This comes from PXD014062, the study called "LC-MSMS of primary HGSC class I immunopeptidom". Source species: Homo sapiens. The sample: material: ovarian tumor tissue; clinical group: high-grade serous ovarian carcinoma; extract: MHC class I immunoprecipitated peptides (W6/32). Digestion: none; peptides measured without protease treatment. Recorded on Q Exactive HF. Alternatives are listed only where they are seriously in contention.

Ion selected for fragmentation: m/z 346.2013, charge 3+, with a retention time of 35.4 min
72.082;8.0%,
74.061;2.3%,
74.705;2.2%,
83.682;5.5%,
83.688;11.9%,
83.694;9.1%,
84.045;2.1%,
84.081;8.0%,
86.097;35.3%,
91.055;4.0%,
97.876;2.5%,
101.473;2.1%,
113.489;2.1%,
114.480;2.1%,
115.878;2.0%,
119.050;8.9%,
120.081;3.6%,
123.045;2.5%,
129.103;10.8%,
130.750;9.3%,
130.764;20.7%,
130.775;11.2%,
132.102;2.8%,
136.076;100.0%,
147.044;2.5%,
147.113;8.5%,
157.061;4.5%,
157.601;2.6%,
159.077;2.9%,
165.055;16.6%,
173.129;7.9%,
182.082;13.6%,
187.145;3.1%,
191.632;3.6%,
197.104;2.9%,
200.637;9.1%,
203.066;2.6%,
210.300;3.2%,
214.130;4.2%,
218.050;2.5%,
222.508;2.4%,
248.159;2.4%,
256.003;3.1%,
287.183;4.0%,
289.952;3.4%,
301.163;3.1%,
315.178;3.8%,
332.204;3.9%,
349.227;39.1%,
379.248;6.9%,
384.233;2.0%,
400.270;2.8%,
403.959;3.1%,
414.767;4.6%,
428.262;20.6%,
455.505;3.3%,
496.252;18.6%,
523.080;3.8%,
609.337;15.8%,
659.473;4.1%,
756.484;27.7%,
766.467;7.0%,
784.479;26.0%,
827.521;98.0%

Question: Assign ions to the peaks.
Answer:
y1 +Y 182.082
y4 +RSA 496.252
y5 +I 609.337
b2 +GR 214.130
b3 +T 315.178
b4 +I 428.262
b6 2+ +IR 349.227
b7 +S 784.479
b2-NH3 197.104
b7-H2O 766.467
b7-NH3 2+ 384.233
a3 287.183
a4 400.270
a7 756.484
int. SA 159.077
Imm-T 74.061
Imm-L/I 86.097
Imm-Y 136.076

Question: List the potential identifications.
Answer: GRTIIRSAY - almost certain, 99%